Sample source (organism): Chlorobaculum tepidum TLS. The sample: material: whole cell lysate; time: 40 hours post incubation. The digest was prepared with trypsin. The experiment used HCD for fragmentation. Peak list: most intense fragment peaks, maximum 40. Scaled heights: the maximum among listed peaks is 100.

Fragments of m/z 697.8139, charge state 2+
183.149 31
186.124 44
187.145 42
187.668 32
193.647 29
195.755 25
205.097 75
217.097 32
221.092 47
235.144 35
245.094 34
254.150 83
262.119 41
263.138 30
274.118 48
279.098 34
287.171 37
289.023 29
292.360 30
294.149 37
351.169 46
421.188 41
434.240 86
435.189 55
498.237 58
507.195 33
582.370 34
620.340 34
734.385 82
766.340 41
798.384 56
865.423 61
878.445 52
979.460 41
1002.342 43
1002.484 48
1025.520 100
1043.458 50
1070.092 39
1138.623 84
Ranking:
* FGFNMNSVFGM[Oxidation]K: 99%
Elemental formula: C63H91N15O17S2; Intensity explained: 35%; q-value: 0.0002; Source protein: Acyloxyacyl hydrolase (CT2270, Q8KA97); Species: Chlorobaculum tepidum; Measured neutral mass: 1393.613 Da; Stretches of unproven order: F1-G2, N4-M5, N6-V8, M11-K12
Assigned peaks: 434.240: y4-CH4SO, 734.385: y7-CH4SO, 205.097: b2, 865.423: y8-CH4SO, 498.237: y4, 798.384: y7, 1043.458: y9, 351.169: y3, 979.460: y9-CH4SO, 287.171: y3-CH4SO, 294.149: y2, 620.340: y6-CH4SO